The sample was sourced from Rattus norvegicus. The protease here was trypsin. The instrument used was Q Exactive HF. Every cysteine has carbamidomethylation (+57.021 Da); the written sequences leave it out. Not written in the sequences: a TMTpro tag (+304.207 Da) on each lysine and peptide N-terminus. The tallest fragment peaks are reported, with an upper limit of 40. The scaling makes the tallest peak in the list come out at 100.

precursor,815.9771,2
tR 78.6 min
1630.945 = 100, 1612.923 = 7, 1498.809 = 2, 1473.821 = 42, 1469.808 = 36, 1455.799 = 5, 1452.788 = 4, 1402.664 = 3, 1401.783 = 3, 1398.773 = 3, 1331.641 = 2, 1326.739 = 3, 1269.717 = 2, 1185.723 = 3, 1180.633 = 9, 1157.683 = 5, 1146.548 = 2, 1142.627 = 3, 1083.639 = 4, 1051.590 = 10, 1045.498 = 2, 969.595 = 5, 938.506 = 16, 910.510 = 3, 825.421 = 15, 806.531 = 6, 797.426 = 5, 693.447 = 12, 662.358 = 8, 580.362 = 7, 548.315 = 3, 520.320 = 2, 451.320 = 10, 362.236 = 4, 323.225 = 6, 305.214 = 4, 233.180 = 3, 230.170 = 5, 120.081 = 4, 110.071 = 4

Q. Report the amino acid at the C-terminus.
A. K, lysine.

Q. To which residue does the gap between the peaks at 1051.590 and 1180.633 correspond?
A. The step is 129.043; glutamate (E) has residue mass 129.043 and matches it.

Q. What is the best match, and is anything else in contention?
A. GWNYILEK (prob. 0.99)

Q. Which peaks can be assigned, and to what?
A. 305.214 (cleaved tag) | 362.236 (b(1)) | 451.320 (y(1)) | 520.320 (a(2)) | 548.315 (b(2)) | 580.362 (y(2)) | 662.358 (b(3)) | 693.447 (y(3)) | 797.426 (a(4)) | 806.531 (y(4)) | 825.421 (b(4)) | 910.510 (a(5)) | 938.506 (b(5)) | 969.595 (y(5)) | 1051.590 (b(6)) | 1083.639 (y(6)) | 1180.633 (b(7)) | 1269.717 (y(7)) | 1630.945 (parent)

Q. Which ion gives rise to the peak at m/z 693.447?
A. m/z 693.447 is labelled y(3), which refers to the last 3 residues (LEK), charge 1+.

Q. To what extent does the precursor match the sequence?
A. Calculated m/z: 815.9761; error: +1.3 ppm.